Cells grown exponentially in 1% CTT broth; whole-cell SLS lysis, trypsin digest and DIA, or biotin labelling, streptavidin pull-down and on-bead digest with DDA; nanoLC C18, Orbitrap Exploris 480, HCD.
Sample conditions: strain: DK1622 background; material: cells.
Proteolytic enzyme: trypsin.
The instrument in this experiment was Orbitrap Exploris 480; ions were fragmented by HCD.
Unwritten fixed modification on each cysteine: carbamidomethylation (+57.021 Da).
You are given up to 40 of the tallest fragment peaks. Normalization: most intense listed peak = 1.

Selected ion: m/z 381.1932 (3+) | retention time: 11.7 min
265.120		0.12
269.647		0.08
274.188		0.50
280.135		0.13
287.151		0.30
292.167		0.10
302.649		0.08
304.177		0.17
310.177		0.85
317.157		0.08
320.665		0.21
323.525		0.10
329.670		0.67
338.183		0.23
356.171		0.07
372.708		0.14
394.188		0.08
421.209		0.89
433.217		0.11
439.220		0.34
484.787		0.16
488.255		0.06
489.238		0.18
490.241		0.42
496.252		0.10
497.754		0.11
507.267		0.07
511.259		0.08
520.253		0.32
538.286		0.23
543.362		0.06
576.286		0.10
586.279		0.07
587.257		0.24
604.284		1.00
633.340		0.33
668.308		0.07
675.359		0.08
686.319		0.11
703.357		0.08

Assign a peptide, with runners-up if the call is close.
#1 FREGNVEYK [0.99]

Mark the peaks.
- y(2), 310.177
- y(3), 439.220
- y(4), 538.286
- y(4)^2, 269.647
- y(7)^3, 280.135
- y(8)^2, 497.754
- b(2), 304.177
- b(3), 433.217
- b(4), 490.241
- b(5), 604.284
- b(5)^2, 302.649
- b(6), 703.357
- y(2)-18, 292.167
- y(3)-18, 421.209
- y(8)-17^2, 489.238
- b(2)-17, 287.151
- b(5)-18, 586.279
- b(5)-17, 587.257
- b(6)-17, 686.319
- a(5), 576.286
- a(6), 675.359